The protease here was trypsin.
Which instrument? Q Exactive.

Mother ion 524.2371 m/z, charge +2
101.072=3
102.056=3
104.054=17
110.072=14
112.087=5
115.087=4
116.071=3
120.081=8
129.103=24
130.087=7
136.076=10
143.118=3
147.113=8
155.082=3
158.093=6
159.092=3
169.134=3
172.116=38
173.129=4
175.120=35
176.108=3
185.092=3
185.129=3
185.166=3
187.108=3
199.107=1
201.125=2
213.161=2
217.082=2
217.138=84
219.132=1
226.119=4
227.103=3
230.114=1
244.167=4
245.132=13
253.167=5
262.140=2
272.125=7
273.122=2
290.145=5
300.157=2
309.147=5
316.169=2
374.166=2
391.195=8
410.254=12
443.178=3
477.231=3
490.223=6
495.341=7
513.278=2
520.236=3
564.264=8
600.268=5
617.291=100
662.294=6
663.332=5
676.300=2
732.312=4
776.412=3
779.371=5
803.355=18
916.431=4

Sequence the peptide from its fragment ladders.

The 2+ precursor ion, m/z 524.2371, has neutral mass 1046.460 Da.

From the C-terminus, the y series, with water plus one proton (19.018) as its origin:
y1 175.120: +156.102 = R
y2 290.145: +115.025 = D
y3 391.195: +101.050 = T
y4 520.236: +129.041 = E
y5 617.291: +97.055 = P
y6 732.312: +115.021 = D
y7 803.355: +71.043 = A
y8 916.431: +113.076 = L/I
Final y -> MH+: 131.04 = M

From the N-terminus, the b series, with one proton (1.007) as its origin:
b2 245.132: +244.125 = a gap that could be F + P, or L/I + M
b3 316.169: +71.037 = A

Result: MIADPETDR, 1046.470 Da (calculated). Telling L from I takes more than these masses.

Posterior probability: 0.90
Fragment matches: 102.06 (immonium E) | 104.05 (immonium M) | 112.09 (immonium R-NH3) | 158.09 (y1-NH3) | 175.12 (y1) | 185.13 (int. IA) | 199.11 (int. PE-CO) | 217.08 (int. TD) | 217.14 (a2) | 227.10 (int. PE) | 245.13 (b2) | 273.12 (y2-NH3) | 290.15 (y2) | 300.16 (int. IAD) | 309.15 (y5²⁺) | 316.17 (b3) | 374.17 (y3-NH3) | 391.20 (y3) | 443.18 (int. DPET) | 520.24 (y4) | 600.27 (y5-NH3) | 617.29 (y5) | 732.31 (y6) | 803.36 (y7) | 916.43 (y8)